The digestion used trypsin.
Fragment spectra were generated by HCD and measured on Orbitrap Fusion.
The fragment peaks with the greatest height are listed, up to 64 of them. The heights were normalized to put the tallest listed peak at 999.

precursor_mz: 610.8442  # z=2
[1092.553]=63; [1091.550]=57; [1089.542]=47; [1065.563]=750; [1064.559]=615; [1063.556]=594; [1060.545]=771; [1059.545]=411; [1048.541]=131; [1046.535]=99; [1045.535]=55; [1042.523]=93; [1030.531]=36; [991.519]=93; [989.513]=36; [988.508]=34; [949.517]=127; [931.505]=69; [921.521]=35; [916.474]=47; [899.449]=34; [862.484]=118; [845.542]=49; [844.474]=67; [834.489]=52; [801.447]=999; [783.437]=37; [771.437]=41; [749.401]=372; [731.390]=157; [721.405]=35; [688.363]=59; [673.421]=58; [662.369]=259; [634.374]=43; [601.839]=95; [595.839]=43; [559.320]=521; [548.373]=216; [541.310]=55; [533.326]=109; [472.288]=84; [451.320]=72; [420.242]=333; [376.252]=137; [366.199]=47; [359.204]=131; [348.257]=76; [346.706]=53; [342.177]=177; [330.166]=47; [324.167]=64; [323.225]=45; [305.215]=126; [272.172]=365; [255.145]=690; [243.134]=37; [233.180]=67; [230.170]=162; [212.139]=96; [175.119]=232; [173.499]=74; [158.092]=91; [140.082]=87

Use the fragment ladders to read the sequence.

A neutral mass of 1219.674 Da follows from the precursor at m/z 610.8442 with charge 2+.

y ladder (C-terminus first), start = water + proton (19.018):
y1 175.119: +156.101 = R
y2 272.172: +97.053 = P
y3 359.204: +87.032 = S
y4 472.288: +113.084 = L/I
y5 559.320: +87.032 = S
y6 688.363: +129.043 = E
y7 801.447: +113.084 = L/I
What is left from the last y ion to MH+: 419.23 = D with the terminal +304.21

b ladder from the N-terminus, baseline proton = 1.007:
b1 420.242: +419.235 = D with the terminal +304.21
b2 533.326: +113.084 = L/I
b3 662.369: +129.043 = E
b4 749.401: +87.032 = S
b5 862.484: +113.083 = L/I
b6 949.517: +87.033 = S
From the last b ion to the whole peptide (MH+, less water): 253.15 = a gap that may be P + R (this step gives no order)

Peptide match [+304.2071]-DLESLSPR; calc. mass 1219.673 Da. The ladders do not distinguish L from I.

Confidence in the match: confident
Fragment assignments: y7 801.447, y2-NH3 255.145, y5 559.320, b4 749.401, y2 272.172, b1 420.242, b3 662.369, y1 175.119, y3-NH3 342.177, b4-H2O 731.390, y3 359.204, b6 949.517, cleaved tag 305.215, b5 862.484, b2 533.326, precursor-H2O²⁺ 601.839, y1-NH3 158.092, y4 472.288, b6-H2O 931.505, b5-H2O 844.474, y6 688.363, y5-H2O 541.310, a5 834.489, LES internal 330.166, a3 634.374, LE internal 243.134, y7-H2O 783.437, a4 721.405, a6 921.521